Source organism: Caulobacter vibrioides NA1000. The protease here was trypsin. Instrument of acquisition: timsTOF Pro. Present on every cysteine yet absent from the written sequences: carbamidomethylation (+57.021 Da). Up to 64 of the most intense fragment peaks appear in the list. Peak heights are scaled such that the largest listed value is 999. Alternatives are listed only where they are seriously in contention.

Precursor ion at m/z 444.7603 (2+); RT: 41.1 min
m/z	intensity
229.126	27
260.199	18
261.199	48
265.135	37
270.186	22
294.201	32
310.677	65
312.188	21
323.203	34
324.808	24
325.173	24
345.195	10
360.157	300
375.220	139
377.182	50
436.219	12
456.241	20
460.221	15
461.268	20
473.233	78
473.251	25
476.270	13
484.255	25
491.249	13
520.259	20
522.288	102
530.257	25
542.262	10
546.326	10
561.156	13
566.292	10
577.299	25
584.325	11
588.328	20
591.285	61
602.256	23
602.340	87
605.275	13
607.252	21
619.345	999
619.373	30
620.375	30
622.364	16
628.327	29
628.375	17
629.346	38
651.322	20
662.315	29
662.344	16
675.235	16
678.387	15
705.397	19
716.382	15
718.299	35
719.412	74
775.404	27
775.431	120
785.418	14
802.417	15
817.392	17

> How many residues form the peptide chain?
It has 8 residues.

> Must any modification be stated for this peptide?
No, none to report.

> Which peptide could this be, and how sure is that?
LGVPFDLK 95%

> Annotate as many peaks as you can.
ion	m/z
y5	619.345
int. PFD	360.157
y3	375.220
y7	775.431
y4	522.288
b3	270.186
y2	260.199

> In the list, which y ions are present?
y2, y3, y4, y5 and y7.

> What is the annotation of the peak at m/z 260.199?
The ion at m/z 260.199 is y2, corresponding to the last 2 residues (LK), charge 1+.

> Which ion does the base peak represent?
That peak, m/z 619.345, is y5: the last 5 residues (PFDLK), charge 1+.

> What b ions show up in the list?
b3.